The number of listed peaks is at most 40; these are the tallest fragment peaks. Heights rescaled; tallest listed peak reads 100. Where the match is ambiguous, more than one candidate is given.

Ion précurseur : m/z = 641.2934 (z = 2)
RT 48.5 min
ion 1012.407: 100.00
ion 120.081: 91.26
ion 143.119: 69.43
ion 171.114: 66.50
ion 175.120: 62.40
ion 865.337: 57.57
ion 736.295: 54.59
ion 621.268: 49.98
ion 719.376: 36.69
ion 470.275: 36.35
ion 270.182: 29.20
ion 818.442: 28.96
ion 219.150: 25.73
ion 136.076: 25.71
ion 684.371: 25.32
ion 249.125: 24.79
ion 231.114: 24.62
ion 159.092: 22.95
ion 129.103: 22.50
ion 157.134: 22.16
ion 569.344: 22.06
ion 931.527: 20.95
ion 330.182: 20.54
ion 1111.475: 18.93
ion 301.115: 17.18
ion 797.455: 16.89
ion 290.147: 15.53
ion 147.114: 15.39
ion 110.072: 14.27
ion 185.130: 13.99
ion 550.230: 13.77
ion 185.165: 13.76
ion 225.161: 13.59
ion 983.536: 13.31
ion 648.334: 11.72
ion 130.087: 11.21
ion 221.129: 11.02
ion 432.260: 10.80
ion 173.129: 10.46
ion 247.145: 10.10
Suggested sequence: GLVFEDAMEDR
Confidence: 99%
PTMs: none
Theoretical neutral mass: 1280.5707 Da
Precursor mass error: +1.2 ppm
Matched intensity: 57%
Neutral mass: 1280.572 Da
Stretches of unproven order: G1-L2, M8-E9
Ion assignments: 120.081 is imm. F, 143.119 is a2, 171.114 is b2, 175.120 is y1, 219.150 is VF-CO internal, 247.145 is VF internal, 270.182 is b3, 290.147 is y2, 550.230 is y4, 621.268 is y5, 736.295 is y6, 865.337 is y7, 1012.407 is y8, 1111.475 is y9

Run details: The enzyme used for digestion was trypsin. Fragmented using HCD.